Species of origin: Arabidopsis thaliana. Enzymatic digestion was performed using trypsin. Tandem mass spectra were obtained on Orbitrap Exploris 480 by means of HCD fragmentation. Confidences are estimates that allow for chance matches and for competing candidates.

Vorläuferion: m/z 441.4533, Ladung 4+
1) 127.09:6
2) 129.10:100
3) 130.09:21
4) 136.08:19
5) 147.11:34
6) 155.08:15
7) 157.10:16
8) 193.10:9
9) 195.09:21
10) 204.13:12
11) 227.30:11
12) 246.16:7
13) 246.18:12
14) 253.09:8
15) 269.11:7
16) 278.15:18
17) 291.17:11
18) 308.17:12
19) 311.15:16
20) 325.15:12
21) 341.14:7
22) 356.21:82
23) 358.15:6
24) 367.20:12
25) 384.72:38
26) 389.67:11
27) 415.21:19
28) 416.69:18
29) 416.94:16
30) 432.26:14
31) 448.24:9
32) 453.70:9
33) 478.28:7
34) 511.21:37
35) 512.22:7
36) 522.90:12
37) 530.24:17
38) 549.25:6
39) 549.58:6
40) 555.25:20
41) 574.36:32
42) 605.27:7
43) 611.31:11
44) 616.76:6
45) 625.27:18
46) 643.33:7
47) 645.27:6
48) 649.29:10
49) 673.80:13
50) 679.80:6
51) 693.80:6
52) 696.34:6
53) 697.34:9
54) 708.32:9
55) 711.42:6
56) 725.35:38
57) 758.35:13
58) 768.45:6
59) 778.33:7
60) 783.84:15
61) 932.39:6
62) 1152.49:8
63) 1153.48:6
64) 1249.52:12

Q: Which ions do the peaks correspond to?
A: [(147.11, "y1"), (278.15, "y2"), (415.21, "y3"), (530.24, "y4"), (643.33, "y5"), (758.35, "y6"), (605.27, "y10^2"), (673.80, "y11^2"), (783.84, "y13^2"), (522.90, "y13^3"), (555.25, "y14^3"), (416.69, "y14^4"), (129.10, "y1-18"), (130.09, "y1-17"), (512.22, "y4-18"), (358.15, "internal-GYH"), (649.29, "internal-PGYHGH"), (136.08, "Imm-Y"), (416.94, "y14^4+i")]

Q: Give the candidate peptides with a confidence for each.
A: VPGYHGHEQDIDHMK
Chance of being right: 99%